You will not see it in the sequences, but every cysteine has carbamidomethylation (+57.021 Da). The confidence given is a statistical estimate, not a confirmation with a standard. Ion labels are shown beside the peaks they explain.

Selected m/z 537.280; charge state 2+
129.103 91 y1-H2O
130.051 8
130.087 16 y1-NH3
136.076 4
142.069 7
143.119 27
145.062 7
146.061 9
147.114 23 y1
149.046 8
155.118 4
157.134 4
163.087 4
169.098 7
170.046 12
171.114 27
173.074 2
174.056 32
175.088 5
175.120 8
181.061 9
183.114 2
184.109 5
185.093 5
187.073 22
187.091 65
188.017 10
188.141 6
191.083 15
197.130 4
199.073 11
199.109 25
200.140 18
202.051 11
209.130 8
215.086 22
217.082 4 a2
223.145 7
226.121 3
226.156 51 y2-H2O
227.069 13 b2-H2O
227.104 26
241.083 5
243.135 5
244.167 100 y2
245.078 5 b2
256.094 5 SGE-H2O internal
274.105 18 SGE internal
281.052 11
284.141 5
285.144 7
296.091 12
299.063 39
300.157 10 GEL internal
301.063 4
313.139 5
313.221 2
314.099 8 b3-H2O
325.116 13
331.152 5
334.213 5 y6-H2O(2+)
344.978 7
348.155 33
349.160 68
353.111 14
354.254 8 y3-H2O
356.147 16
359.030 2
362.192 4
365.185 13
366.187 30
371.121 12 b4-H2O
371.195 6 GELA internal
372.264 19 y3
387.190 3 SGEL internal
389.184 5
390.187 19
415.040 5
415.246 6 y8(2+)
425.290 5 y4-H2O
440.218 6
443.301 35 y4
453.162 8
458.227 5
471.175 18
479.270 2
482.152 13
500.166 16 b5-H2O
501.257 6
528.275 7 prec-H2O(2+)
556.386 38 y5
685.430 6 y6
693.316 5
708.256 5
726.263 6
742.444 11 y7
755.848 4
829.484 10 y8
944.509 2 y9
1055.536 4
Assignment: EDSGELAKPK - 0.99
Mods: none | Molecular formula: C45H76N12O18 | Calculated mass: 1072.5401 Da | Share of listed intensity explained: 38% | Bonds covered: 9 of 9 | Protein's organism: Homo sapiens | Neutral mass: 1072.545 Da | Order not shown by the fragments: none

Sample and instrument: This sample is of Homo sapiens origin. Fragment ions were generated by HCD.